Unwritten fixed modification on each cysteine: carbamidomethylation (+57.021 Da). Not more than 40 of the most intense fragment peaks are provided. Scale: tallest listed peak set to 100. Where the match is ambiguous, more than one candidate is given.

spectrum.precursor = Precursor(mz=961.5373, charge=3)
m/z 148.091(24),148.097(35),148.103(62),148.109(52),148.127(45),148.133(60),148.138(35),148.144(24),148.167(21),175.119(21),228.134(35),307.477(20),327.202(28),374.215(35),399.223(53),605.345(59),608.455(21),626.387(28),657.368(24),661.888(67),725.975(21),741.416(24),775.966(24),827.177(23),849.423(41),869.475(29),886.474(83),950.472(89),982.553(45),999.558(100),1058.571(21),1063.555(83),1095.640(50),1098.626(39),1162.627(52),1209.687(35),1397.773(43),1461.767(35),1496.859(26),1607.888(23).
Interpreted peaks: y9-CH4SO 999.56; y8 950.47; y8-CH4SO 886.47; y9 1063.56; b12 2+ 661.89; b11 2+ 605.35; b4 399.22; y10 1162.63; b10 1095.64; b9 982.55; y13-CH4SO 1397.77; y7 849.42; y10-CH4SO 1098.63; y13 1461.77; y3 374.22; b11 1209.69; int IN 228.13; b8 869.48; b6 626.39; int NLV 327.20; y6-CH4SO 657.37; b7 741.42; b15 1607.89; y1 175.12
Peptide call: VAVEKVDQLINLVGELVITQSM[Oxidation]LAQR
Probability: 99%
Elemental formula: C126H220N34O40S
Calculated monoisotopic mass: 2881.5947 Da
Precursor mass error: -1.6 ppm
Explained intensity: 68%
Backbone bonds with an ion: 16 of 25
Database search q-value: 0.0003
Protein match: Chemotaxis protein CheA (cheA, P07363)
Location: 266-291
Protein's organism: Escherichia coli
Order taken from the database: V1-E4, K5-V6, G14-E15, Q20-L23, A24-Q25

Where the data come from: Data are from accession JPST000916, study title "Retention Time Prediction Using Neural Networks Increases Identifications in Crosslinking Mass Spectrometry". The sample is from Escherichia coli. Experimental condition: material: Fanconi anaemia monoubiquitin ligase complex; extract: SCX fractionation; fraction: SCX 25 to 28. Enzyme used for proteolysis: trypsin. Run on Q Exactive.